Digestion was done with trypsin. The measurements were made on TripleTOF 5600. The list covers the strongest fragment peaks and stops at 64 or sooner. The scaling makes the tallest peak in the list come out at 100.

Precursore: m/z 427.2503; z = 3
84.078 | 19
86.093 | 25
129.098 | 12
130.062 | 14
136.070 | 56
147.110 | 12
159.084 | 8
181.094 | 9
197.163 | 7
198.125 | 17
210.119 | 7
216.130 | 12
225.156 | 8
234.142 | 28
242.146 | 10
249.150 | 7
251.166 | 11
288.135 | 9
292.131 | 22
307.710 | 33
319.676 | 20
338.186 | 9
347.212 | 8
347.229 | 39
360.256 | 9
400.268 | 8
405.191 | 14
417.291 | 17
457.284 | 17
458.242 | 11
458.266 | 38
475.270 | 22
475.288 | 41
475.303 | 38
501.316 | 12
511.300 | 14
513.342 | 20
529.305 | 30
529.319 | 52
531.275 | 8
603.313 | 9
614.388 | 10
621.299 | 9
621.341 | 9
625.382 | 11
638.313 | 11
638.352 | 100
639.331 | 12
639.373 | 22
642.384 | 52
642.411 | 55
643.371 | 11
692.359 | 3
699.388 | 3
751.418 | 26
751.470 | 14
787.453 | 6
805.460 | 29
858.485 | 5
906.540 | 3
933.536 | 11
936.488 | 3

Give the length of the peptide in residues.
Residues: 10.

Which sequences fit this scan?
KLTWLYQLSK
How sure: almost certain, 99%

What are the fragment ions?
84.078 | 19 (n/a)
86.093 | 25 (n/a)
129.098 | 12 (n/a)
130.062 | 14 (n/a)
136.070 | 56 (n/a)
147.110 | 12 (y1+)
159.084 | 8 (n/a)
181.094 | 9 (n/a)
197.163 | 7 (n/a)
198.125 | 17 (n/a)
210.119 | 7 (n/a)
216.130 | 12 (y2-H2O+)
225.156 | 8 (b2-NH3+)
234.142 | 28 (y2+)
242.146 | 10 (n/a)
249.150 | 7 (n/a)
251.166 | 11 (n/a)
288.135 | 9 (n/a)
292.131 | 22 (n/a)
307.710 | 33 (n/a)
319.676 | 20 (y5++)
338.186 | 9 (n/a)
347.212 | 8 (n/a)
347.229 | 39 (y3+)
360.256 | 9 (n/a)
400.268 | 8 (n/a)
405.191 | 14 (n/a)
417.291 | 17 (n/a)
457.284 | 17 (y4-H2O+)
458.242 | 11 (n/a)
458.266 | 38 (y4-NH3+)
475.270 | 22 (n/a)
475.288 | 41 (y4+)
475.303 | 38 (n/a)
501.316 | 12 (a4+)
511.300 | 14 (b4-H2O+)
513.342 | 20 (n/a)
529.305 | 30 (n/a)
529.319 | 52 (b4+)
531.275 | 8 (n/a)
603.313 | 9 (n/a)
614.388 | 10 (n/a)
621.299 | 9 (n/a)
621.341 | 9 (n/a)
625.382 | 11 (b5-NH3+)
638.313 | 11 (n/a)
638.352 | 100 (y5+)
639.331 | 12 (n/a)
639.373 | 22 (n/a)
642.384 | 52 (n/a)
642.411 | 55 (n/a)
643.371 | 11 (n/a)
692.359 | 3 (n/a)
699.388 | 3 (n/a)
751.418 | 26 (n/a)
751.470 | 14 (n/a)
787.453 | 6 (b6-H2O+)
805.460 | 29 (b6+)
858.485 | 5 (n/a)
906.540 | 3 (n/a)
933.536 | 11 (b7+)
936.488 | 3 (n/a)